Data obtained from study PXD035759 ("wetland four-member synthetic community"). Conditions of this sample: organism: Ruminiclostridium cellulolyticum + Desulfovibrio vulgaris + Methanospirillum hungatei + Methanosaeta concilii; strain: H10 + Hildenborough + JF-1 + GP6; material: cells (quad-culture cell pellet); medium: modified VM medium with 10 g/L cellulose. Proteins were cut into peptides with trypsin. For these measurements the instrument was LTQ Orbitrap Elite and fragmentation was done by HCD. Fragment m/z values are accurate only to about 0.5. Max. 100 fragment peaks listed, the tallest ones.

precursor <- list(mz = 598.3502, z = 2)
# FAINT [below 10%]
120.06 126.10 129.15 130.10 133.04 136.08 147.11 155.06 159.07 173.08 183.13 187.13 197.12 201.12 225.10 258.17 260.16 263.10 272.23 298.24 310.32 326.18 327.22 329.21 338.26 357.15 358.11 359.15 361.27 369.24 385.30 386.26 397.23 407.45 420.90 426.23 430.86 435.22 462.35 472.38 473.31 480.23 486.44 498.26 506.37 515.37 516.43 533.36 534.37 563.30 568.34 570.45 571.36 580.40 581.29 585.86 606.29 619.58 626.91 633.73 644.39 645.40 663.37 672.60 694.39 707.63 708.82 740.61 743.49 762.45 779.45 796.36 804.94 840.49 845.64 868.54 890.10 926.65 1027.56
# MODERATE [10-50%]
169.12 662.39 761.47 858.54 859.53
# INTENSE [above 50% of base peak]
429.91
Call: [-17.0265]-QILPVEATTIK
Posterior probability: 0.99
PTMs: cyclisation to pyroglutamate on the N-terminus
Molecular formula: C55H94N12O17
Calculated mass: 1194.6860 Da
Mass error: -0.1 ppm
Backbone bonds with an ion: 7 of 10
Source protein: DUF4340 domain-containing protein (Ccel_0298, B8I5A5)
Taxon: Ruminiclostridium cellulolyticum
Residues whose order the peaks leave open: Q1-I2, T8-I10
Peak labels:
mz,ion
129.15,y1-H2O
147.11,y1
197.12,a2
338.26,b3
429.91,y8^2
462.35,y4
486.44,y9^2
533.36,y5
644.39,y6-H2O
662.39,y6
663.37,b6
761.47,y7
762.45,y7 13C
858.54,y8
859.53,y8 13C